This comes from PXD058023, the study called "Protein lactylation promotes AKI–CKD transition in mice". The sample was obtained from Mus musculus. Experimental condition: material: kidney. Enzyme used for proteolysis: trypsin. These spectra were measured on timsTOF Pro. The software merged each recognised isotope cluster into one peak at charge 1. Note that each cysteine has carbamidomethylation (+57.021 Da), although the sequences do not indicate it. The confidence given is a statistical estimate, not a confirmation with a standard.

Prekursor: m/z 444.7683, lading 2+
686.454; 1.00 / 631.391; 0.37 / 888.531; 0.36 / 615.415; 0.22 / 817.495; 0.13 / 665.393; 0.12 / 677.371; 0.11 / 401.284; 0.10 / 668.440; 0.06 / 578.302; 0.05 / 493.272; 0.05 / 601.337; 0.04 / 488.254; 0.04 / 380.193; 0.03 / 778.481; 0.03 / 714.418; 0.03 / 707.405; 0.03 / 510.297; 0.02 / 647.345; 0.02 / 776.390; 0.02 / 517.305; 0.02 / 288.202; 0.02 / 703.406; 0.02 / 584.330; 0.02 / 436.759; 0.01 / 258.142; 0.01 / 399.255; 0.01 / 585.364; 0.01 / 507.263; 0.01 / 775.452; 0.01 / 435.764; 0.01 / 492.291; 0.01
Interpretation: AMAK[hydroxyisobutyryl]LLR
Estimated probability: 0.90
Competing matches: none
Calculated monoisotopic mass: 887.5263 Da
Share of listed intensity explained: 65%
Cleavages seen: 6 of 6
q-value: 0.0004
From protein: Hypoxia up-regulated protein 1 (Hyou1, Q9JKR6)
Taxon: Mus musculus
Measured neutral mass: 887.522 Da
Order not shown by the fragments: none
Labelled peaks: y2 (288.202) | y3 (401.284) | y4 (615.415) | y5 (686.454) | y6 (817.495) | b4 (488.254) | b5 (601.337) | b6 (714.418) | parent-H2O++ (435.764) | parent (888.531)